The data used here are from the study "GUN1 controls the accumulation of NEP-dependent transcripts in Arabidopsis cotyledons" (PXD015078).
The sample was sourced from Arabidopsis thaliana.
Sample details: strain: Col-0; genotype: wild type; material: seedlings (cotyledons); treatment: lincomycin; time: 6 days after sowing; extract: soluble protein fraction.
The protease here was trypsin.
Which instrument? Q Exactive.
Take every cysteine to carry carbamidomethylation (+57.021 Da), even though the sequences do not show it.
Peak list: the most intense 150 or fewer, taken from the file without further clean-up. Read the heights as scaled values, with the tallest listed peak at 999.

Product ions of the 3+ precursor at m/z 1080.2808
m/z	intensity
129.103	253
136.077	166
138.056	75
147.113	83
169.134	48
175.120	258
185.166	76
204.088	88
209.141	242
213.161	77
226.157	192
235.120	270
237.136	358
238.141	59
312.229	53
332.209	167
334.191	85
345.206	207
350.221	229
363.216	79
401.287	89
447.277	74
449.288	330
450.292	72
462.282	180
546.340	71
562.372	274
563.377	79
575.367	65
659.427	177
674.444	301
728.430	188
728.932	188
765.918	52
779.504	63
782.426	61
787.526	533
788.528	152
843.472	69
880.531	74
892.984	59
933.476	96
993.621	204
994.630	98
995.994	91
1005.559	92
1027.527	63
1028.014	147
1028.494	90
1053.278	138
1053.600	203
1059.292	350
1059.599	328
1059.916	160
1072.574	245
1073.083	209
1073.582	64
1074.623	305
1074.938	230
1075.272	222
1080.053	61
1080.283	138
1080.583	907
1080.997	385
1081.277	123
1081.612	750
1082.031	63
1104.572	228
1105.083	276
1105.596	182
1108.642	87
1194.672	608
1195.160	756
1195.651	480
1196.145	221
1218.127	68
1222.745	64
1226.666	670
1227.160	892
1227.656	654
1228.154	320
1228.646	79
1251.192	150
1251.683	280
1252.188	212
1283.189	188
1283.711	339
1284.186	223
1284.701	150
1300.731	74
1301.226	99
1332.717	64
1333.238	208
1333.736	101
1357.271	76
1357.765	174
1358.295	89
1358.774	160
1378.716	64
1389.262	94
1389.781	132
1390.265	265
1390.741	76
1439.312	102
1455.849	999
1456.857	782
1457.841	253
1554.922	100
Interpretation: KPHVLVIPFPQSGHM[+15.9949]VPHLDLTHQILLR 0.99
Mods: oxidation on M15 | Molecular formula: C150H240N42O36S | Mass error: +7.5 ppm | Bond coverage: 15 of 27 | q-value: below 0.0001 | Observed mass: 3237.821 Da | Residues whose order the peaks leave open: K1-P2, P8-F9, P10-M15, P17-L19, H23-I25
Matched peaks:
175.120: y1
226.157: b2
312.229: internal VLV
334.191: internal PHV
345.206: b3-H2O
350.221: internal HVL
363.216: b3
401.287: y3
449.288: internal HVLV
450.292: internal HVLV M+1
462.282: b4
546.340: internal PHVLV
575.367: b5
659.427: internal PHVLVI
674.444: b6
728.430: y12²⁺
728.932: y12²⁺ M+1
779.504: y6
787.526: b7
788.528: b7 M+1
880.531: y7
993.621: y8
994.630: y8 M+1
1104.572: y19²⁺
1105.083: y19²⁺ M+1
1108.642: y9
1218.127: y21-NH3²⁺
1226.666: y21²⁺
1227.160: y21²⁺ M+1
1227.656: y21²⁺ M+2
1228.154: y21²⁺ M+3
1251.192: y22-CH4SO²⁺
1251.683: y22-CH4SO²⁺ M+1
1252.188: y22-CH4SO²⁺ M+2
1283.189: y22²⁺
1300.731: y23-CH4SO²⁺
1301.226: y23-CH4SO²⁺ M+1
1332.717: y23²⁺
1357.271: y24-CH4SO²⁺
1357.765: y24-CH4SO²⁺ M+1
1389.262: y24²⁺
1455.849: y12
1456.857: y12 M+1
1554.922: y13